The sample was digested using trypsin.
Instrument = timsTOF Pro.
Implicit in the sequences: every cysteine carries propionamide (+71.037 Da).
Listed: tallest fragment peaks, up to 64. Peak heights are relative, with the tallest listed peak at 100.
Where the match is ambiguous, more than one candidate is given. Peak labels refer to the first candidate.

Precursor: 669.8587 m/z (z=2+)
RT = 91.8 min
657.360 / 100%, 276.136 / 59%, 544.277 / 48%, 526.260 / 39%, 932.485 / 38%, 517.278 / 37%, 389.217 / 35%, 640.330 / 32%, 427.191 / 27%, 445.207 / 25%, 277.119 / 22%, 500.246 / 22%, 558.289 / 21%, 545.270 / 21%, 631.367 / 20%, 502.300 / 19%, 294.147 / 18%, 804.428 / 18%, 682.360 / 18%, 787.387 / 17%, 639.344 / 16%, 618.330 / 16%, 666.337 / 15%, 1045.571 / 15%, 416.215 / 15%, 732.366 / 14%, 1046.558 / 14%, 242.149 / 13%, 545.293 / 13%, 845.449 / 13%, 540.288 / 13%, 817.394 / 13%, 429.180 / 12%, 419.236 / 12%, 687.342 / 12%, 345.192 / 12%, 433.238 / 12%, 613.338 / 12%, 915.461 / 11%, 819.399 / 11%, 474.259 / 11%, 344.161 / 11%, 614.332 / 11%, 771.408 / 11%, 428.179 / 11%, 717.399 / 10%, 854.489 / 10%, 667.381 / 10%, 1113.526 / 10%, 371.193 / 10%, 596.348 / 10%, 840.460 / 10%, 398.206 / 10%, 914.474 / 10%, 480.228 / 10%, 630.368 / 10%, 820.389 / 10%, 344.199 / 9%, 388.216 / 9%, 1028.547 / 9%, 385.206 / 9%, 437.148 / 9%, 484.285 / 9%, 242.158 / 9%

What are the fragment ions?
[(276.136, "y(2)-H2O"), (277.119, "y(2)-NH3"), (294.147, "y(2)"), (389.217, "y(3)-H2O"), (398.206, "b(4)-H2O"), (416.215, "b(4)"), (445.207, "internal-TNTQ"), (517.278, "y(4)-H2O"), (526.260, "b(5)-H2O"), (544.277, "b(5)"), (639.344, "b(6)-H2O"), (640.330, "b(6)-NH3"), (657.360, "b(6)"), (682.360, "y(5)"), (804.428, "b(7)"), (914.474, "b(8)-H2O"), (915.461, "b(8)-NH3"), (932.485, "b(8)"), (1028.547, "b(9)-NH3"), (1045.571, "b(9)")]

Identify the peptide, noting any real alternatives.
{"VTNTQIFQLQF": "99%"}

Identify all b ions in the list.
b4, b5, b6, b7, b8 and b9.